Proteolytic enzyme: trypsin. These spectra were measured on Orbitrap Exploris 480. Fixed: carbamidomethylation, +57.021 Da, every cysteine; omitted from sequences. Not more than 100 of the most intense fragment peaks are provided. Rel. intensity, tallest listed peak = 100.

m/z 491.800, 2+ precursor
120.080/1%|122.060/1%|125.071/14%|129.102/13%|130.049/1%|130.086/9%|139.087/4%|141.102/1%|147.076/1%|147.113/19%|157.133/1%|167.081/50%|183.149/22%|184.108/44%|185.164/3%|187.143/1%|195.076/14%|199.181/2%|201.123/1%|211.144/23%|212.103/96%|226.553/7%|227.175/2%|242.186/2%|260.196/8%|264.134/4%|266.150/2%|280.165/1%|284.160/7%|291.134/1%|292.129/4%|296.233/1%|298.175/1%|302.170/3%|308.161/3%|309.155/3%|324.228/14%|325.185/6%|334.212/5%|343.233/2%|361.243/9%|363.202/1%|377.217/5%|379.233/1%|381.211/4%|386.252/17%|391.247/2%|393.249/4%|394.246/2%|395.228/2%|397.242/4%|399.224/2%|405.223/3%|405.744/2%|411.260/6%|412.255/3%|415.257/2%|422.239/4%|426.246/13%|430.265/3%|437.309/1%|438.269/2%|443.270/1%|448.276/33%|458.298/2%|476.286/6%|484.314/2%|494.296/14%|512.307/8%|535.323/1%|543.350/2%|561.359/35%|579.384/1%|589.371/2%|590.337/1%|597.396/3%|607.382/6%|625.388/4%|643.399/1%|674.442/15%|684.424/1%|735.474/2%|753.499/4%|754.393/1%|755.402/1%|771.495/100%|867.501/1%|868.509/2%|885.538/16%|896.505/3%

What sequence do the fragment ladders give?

Neutral precursor mass: 981.585 Da, from m/z 491.800 at charge 2+.

y ions, from the C-terminus, starting at water plus a proton (19.018):
y1 147.113: +128.095 = K
y2 260.196: +113.083 = L/I
y3 361.243: +101.047 = T
y4 448.276: +87.033 = S
y5 561.359: +113.083 = L/I
y6 674.442: +113.083 = L/I
y7 771.495: +97.053 = P
y8 885.538: +114.043 = N
Final y -> MH+: 97.05 = P

Stepping through the b ions from the N-terminus, beginning from a proton (1.007):
b2 212.103: +211.096 = perhaps N + P (order unknown)
b3 309.155: +97.052 = P
b4 422.239: +113.084 = L/I
b5 535.323: +113.084 = L/I

Matched to PNPIISTLK, 981.586 Da calc. The masses do not tell L from I, so that choice is not read from the ladders.

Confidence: almost certain, 99%
Fragment annotation: 129.102 y1-H2O | 130.086 y1-NH3 | 147.113 y1 | 183.149 internal-PI-CO | 184.108 a2 | 195.076 b2-NH3 | 199.181 internal-II-CO | 201.123 internal-IS | 211.144 internal-PI | 212.103 b2 | 227.175 internal-II | 242.186 y2-H2O | 260.196 y2 | 284.160 internal-IST-H2O | 292.129 b3-NH3 | 302.170 internal-IST | 309.155 b3 | 324.228 internal-PII | 325.185 internal-NPI | 343.233 y3-H2O | 361.243 y3 | 386.252 y7++ | 394.246 a4 | 411.260 internal-PIIS | 415.257 internal-IIST | 422.239 b4 | 430.265 y4-H2O | 438.269 internal-NPII | 443.270 y8++ | 448.276 y4 | 512.307 internal-PIIST | 535.323 b5 | 543.350 y5-H2O | 561.359 y5 | 625.388 internal-PIISTL | 674.442 y6 | 771.495 y7 | 868.509 y8-NH3 | 885.538 y8